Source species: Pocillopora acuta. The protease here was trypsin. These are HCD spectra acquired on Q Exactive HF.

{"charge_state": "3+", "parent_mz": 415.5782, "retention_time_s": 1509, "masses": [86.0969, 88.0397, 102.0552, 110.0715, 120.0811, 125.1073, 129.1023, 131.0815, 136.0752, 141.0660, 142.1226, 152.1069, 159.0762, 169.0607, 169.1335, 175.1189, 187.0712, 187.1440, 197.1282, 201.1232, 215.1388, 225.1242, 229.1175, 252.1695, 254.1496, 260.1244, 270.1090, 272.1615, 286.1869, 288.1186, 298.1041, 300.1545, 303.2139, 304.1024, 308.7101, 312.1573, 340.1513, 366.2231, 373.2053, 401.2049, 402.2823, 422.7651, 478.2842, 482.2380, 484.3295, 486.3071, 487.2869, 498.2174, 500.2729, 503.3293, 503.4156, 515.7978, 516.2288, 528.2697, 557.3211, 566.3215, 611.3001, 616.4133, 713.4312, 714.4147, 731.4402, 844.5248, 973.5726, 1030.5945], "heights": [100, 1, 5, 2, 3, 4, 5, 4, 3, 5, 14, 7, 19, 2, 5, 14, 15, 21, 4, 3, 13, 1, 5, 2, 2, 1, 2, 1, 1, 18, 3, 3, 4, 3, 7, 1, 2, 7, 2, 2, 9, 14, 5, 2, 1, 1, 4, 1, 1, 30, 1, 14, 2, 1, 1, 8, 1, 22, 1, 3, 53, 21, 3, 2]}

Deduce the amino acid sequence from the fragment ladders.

Precursor neutral mass is 1243.713 Da (m/z 415.5782, charge state 3+).

From the C-terminus, the y series, with water plus one proton (19.018) as its origin:
y1 175.1189: +156.1011 = R
y2 303.2139: +128.0950 = K
y3 402.2823: +99.0684 = V
y4 503.3293: +101.0470 = T
y5 616.4133: +113.0840 = L/I
y6 731.4402: +115.0269 = D
y7 844.5248: +113.0846 = L/I
y8 973.5726: +129.0478 = E
y9 1030.5945: +57.0219 = G
Spacing between the final y ion and MH+: 214.13 = perhaps L/I + T (order unknown)

b-ion series, N-terminus onward, starting at 1.007 (a proton):
b2 215.1388: +214.1315 = perhaps L/I + T (order unknown)
b3 272.1615: +57.0227 = G
b4 401.2049: +129.0434 = E

Combined: [214.1315 Da]GELDLTVKR. These steps give only the mass of each gap. Any L could be I.

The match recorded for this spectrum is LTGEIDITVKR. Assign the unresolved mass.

- LT: calculated 214.132, observed 214.1315
Total: 1243.714 Da calculated, 1243.713 Da from the precursor.

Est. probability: 0.99
Explained peaks: 86.0969 (L/I immonium); 731.4402 (y6+); 503.3293 (y4+); 616.4133 (y5+); 187.1440 (a2+); 844.5248 (y7+); 159.0762 (int(TG)); 288.1186 (int(TGE)); 187.0712 (int(GE)); 422.7651 (y7++); 515.7978 (y9++); 175.1189 (y1+); 215.1388 (b2+); 402.2823 (y3+); 566.3215 (y10++); 366.2231 (y6++); 308.7101 (y5++); 102.0552 (E immonium); 478.2842 (y8-H2O++); 229.1175 (int(ID)); 141.0660 (int(TG-H2O)); 487.2869 (y8++); 303.2139 (y2+); 197.1282 (b2-H2O+); 131.0815 (int(TG-CO)); 201.1232 (int(TV)); 973.5726 (y8+); 300.1545 (int(GEI)); 714.4147 (y6-NH3+); 270.1090 (int(TGE-H2O)); 1030.5945 (y9+); 252.1695 (y4++); 401.2049 (b4+); 169.0607 (int(GE-H2O)); 254.1496 (b3-H2O+); 373.2053 (a4+); 286.1869 (y2-NH3+); 557.3211 (y10-H2O++); 713.4312 (y6-H2O+); 88.0397 (D immonium); 611.3001 (b6-H2O+); 486.3071 (y4-NH3+); 272.1615 (b3+)